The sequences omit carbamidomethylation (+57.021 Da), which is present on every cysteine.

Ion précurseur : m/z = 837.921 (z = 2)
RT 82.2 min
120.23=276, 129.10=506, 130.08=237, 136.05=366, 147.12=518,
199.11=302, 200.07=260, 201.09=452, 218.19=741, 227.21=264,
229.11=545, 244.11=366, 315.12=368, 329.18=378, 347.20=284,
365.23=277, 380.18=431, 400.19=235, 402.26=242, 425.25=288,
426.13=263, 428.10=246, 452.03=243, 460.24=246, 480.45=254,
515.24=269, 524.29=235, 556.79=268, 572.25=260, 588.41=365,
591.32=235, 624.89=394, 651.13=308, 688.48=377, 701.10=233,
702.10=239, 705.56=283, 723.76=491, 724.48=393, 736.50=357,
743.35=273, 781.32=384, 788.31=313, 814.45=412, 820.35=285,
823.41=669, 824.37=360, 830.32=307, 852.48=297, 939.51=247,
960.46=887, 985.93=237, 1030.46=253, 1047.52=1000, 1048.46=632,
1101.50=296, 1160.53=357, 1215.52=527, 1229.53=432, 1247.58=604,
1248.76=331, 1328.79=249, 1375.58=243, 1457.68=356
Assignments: 147.12 is y1 | 218.19 is y2 | 347.20 is y3 | 460.24 is y4 | 736.50 is y6 | 823.41 is y7 | 960.46 is y8 | 1047.52 is y9 | 524.29 is y9++ | 1160.53 is y10 | 1247.58 is y11 | 1375.58 is y13 | 688.48 is y13++ | 781.32 is y15++ | 229.11 is b2 | 428.10 is b5 | 515.24 is b6 | 852.48 is b9 | 939.51 is b10 | 1215.52 is b12 | 1328.79 is b13 | 1457.68 is b14 | 129.10 is y1-H2O | 572.25 is y5-NH3 | 1030.46 is y9-NH3 | 201.09 is a2 | 400.19 is a5 | 329.18 is a4 or y3-H2O | 120.23 is Imm-F | 824.37 is y7 13C | 1048.46 is y9 13C | 1248.76 is y11 13C
Candidate: LDAGASLSHSFELEAK (confident)
PTMs: none | Intensity explained: 57% | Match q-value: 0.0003

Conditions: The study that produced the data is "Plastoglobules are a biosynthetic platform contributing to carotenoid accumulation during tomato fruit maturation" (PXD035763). The sample comes from Solanum lycopersicum. Plastoglobules isolated by sucrose gradient flotation, acetone precipitated, miST digestion with LysC/trypsin, SCX cleanup, nanoLC-MS/MS on Orbitrap Exploris 480. Experimental condition: strain: Micro-Tom; material: fruit plastoglobules. Protease used: trypsin. Spectrometer: Orbitrap Exploris 480. Fragment m/z values are accurate only to about 0.5.